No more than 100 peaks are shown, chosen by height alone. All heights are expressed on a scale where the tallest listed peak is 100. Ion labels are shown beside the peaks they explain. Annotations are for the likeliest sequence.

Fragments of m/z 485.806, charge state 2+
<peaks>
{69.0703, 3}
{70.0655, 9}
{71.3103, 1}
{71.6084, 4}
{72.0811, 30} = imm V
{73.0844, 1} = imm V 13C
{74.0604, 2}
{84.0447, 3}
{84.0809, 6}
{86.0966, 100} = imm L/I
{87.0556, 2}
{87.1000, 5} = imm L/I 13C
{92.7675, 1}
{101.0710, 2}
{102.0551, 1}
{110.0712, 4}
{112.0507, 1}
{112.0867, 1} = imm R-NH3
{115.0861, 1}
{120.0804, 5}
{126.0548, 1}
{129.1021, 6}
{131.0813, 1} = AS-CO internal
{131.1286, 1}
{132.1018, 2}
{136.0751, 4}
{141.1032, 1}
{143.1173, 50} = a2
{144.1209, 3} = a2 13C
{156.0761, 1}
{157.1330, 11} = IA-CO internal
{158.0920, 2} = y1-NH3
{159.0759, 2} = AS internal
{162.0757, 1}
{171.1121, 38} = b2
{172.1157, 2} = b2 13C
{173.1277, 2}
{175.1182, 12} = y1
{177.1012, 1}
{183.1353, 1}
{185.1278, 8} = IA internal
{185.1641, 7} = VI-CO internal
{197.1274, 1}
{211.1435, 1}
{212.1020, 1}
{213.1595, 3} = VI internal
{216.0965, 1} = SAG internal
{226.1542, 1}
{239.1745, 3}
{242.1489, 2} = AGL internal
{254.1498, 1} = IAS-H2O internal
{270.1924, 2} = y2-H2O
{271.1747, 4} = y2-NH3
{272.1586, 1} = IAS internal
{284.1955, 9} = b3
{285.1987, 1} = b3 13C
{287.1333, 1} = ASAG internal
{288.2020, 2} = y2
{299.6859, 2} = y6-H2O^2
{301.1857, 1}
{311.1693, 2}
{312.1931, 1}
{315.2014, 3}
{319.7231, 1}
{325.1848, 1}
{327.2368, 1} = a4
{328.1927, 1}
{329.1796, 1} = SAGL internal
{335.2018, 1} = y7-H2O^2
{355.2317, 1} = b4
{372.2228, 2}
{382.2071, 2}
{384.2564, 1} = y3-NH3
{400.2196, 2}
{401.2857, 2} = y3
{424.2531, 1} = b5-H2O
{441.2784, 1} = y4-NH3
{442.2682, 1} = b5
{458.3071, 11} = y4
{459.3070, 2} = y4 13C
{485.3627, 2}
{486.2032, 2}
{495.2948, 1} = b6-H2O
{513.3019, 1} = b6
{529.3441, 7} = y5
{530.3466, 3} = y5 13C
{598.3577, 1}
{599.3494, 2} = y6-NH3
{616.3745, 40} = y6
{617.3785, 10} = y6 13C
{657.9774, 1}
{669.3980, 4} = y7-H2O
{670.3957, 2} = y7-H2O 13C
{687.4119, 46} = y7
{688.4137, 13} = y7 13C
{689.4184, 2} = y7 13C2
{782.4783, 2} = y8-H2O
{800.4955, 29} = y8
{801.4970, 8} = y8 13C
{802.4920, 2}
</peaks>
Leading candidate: AVIASAGLLR
Confidence: 0.99
Share of listed intensity explained: 84%; Backbone bonds with an ion: 8 of 9; Protein match: 28S rRNA (cytosine-C(5))-methyltransferase (NSUN5, Q96P11); Location: 52-61; Organism: Homo sapiens; Observed mass: 969.597 Da

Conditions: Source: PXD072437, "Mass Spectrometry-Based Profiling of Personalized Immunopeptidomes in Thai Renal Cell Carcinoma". Species: Homo sapiens. Conditions of this sample: material: kidney tumour tissue; clinical group: renal cell carcinoma; extract: HLA class I immunopeptides (W6/32 immunoprecipitation); fraction: 3. These peptides were analyzed without prior protease digestion. These spectra were measured on Q Exactive HF.